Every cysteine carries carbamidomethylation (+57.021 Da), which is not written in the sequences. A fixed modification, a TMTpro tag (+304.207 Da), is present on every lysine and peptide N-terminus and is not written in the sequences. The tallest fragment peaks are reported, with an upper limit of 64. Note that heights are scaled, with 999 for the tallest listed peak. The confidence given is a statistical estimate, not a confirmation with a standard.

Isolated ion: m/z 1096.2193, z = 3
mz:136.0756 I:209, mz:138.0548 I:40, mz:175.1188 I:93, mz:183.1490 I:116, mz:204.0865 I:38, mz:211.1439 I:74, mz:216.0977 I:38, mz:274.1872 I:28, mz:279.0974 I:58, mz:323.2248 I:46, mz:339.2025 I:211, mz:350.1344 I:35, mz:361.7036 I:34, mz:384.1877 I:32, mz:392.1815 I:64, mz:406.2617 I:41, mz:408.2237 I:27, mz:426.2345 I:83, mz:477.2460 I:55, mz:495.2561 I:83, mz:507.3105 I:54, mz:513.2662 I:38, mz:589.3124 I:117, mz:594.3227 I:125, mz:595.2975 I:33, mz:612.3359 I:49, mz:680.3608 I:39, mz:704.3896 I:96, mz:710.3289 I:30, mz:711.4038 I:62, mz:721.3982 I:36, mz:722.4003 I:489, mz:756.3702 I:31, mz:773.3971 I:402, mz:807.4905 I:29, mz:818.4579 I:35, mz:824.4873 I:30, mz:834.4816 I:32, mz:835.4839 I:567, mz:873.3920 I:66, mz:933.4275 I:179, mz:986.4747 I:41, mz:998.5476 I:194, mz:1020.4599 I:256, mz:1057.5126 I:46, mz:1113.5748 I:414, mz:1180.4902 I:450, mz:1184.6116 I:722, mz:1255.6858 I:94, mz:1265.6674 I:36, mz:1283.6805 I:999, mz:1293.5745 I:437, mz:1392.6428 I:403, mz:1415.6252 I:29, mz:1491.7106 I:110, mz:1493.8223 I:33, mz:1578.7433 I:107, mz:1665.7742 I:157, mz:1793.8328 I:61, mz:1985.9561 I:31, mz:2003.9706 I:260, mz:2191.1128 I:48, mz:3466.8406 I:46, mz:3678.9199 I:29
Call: TTSQLYDAVPIQSSVVLCSCPSPSMVR
Reliability: near certain, 99%
Calculated mass: 3285.6368 Da
Precursor mass error: -0.2 ppm
Matched intensity: 88%
Bond coverage: 21 of 26
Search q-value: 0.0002
Protein: 3-phosphoinositide-dependent protein kinase 1 (Pdpk1, O55173)
Order not shown by the fragments: S3-Q4, P10-I11, P21-S22, P23-M25
Ions assigned: 136.0756 = imm(Y), 175.1188 = y_1, 183.1490 = int. PI-CO, 211.1439 = int. PI, 216.0977 = int. SQ, 274.1872 = y_2, 279.0974 = int. YD, 339.2025 = int. PIQ, 350.1344 = int. YDA, 392.1815 = int. LYD, 406.2617 = b_1, 426.2345 = int. PIQS, 507.3105 = b_2, 513.2662 = int. PIQSS, 589.3124 = y_5, 612.3359 = int. PIQSSV, 704.3896 = b_4-H2O, 722.4003 = b_4, 756.3702 = y_7-NH3, 773.3971 = y_7, 807.4905 = a_5, 818.4579 = b_5-NH3, 835.4839 = b_5, 933.4275 = y_8, 998.5476 = b_6, 1020.4599 = y_9, 1113.5748 = b_7, 1180.4902 = y_10, 1184.6116 = b_8, 1255.6858 = a_9, 1265.6674 = b_9-H2O, 1283.6805 = b_9, 1293.5745 = y_11, 1392.6428 = y_12, 1491.7106 = y_13, 1493.8223 = b_11, 1578.7433 = y_14, 1665.7742 = y_15, 1793.8328 = y_16, 1985.9561 = y_18-H2O, 2003.9706 = y_18

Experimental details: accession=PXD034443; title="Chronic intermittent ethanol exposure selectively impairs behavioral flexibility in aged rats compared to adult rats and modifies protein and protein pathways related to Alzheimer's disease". Organism of origin: Rattus norvegicus. Sample details: material: hippocampus; time: aged (70 weeks old at start); tmt mix: ethanol gavage and water gavage rats; fraction: 17. Cleaved with trypsin. Mass spectrometer used: Q Exactive HF.